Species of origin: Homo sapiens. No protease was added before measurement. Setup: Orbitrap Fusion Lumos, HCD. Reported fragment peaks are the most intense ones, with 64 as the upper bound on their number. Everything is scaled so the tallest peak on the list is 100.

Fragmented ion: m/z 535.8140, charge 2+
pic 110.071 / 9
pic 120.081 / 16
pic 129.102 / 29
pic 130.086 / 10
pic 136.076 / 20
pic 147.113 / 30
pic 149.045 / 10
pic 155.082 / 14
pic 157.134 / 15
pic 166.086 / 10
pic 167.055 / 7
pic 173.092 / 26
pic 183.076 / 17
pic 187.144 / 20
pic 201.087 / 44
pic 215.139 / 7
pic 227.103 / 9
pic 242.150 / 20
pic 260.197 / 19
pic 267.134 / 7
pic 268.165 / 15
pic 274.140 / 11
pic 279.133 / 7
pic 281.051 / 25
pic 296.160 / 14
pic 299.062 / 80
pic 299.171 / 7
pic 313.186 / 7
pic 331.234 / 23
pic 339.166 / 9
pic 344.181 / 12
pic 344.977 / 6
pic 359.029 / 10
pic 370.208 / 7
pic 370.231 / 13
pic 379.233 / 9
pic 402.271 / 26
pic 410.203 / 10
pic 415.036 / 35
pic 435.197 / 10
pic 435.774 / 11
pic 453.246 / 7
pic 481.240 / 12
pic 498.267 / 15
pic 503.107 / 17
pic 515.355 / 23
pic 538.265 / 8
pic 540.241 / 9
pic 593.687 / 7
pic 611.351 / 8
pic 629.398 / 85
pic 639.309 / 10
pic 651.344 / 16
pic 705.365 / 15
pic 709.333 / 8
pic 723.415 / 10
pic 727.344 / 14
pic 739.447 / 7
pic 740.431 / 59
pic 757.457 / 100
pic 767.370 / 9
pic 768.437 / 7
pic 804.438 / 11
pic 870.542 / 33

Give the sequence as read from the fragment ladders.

The precursor appears at m/z 535.8140 with charge 2+; its neutral mass is 1069.613 Da.

The y series is read from the C-terminus and starts from water plus a proton (19.018):
y1 147.113: +128.095 = K
y2 260.197: +113.084 = L/I
y3 331.234: +71.037 = A
y4 402.271: +71.037 = A
y5 515.355: +113.084 = L/I
y6 629.398: +114.043 = N
y7 757.457: +128.059 = Q
y8 870.542: +113.085 = L/I
MH+ - last y ion: 200.08 = a mass that would fit A + E, or C + P

So far the sequence reads [200.08 Da]LQNLAALK, with masses in place of the unread parts. Read L as L or I.

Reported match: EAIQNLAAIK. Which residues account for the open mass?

200.08: EA, 200.080 by calculation
The peptide's calculated mass is 1069.613 Da.

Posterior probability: 99%
Fragment assignments:
mz,ion
129.102,y1-18
130.086,y1-17
147.113,y1
173.092,a2
183.076,b2-18
201.087,b2
242.150,int(IQ)
260.197,y2
296.160,b3-18
299.171,int(NLA)
313.186,int(AIQ)
331.234,y3
370.208,int(NLAA)
379.233,y7^2
402.271,y4
435.774,y8^2
515.355,y5
538.265,b5-18
629.398,y6
651.344,b6-18
740.431,y7-17
757.457,y7
870.542,y8